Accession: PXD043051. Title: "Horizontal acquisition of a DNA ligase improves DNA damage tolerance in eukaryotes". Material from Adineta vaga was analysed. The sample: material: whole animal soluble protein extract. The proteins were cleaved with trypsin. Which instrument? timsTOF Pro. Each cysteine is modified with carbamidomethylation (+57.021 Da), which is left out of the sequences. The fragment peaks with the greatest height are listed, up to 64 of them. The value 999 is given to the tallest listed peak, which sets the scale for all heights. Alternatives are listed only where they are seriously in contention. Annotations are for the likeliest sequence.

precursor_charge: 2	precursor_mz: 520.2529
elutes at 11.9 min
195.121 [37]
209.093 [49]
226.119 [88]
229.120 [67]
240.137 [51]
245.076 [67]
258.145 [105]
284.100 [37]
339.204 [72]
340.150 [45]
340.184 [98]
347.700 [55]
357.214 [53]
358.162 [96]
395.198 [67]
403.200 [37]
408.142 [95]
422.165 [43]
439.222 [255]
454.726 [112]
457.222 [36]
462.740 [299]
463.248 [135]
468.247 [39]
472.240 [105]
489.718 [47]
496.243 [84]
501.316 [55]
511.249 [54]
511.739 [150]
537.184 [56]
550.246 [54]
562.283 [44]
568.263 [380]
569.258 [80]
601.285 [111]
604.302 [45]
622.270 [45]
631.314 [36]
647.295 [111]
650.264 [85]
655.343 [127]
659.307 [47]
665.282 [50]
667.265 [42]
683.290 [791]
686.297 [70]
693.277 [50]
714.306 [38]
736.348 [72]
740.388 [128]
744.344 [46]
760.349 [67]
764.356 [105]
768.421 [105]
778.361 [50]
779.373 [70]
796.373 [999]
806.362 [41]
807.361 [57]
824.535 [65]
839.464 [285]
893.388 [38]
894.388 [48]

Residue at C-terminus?
Residue: lysine (K).

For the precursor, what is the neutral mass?
Neutral mass = 2 × (m/z − 1.00728) = 1038.491 Da.

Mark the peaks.
226.119 = b2-H2O | 229.120 = LD internal | 245.076 = DE internal | 258.145 = y2-H2O | 339.204 = b3-H2O | 340.150 = LDE-H2O internal | 340.184 = b3-NH3 | 357.214 = b3 | 358.162 = LDE internal | 408.142 = DEY internal | 439.222 = y3 | 462.740 = y7^2 | 472.240 = b4 | 511.249 = precursor-H2O^2 | 511.739 = precursor-NH3^2 | 537.184 = DEYE internal | 550.246 = y4-H2O | 568.263 = y4 | 601.285 = b5 | 665.282 = y5-H2O | 683.290 = y5 | 764.356 = b6 | 778.361 = y6-H2O | 796.373 = y6 | 893.388 = b7

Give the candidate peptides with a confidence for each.
DKLDEYEK (confident, 99%)

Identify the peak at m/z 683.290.
The peak at m/z 683.290 is the ion y5, which here means the last 5 residues (DEYEK), charge 1+.

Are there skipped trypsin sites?
Yes, 1; the enzyme did not cut after K2.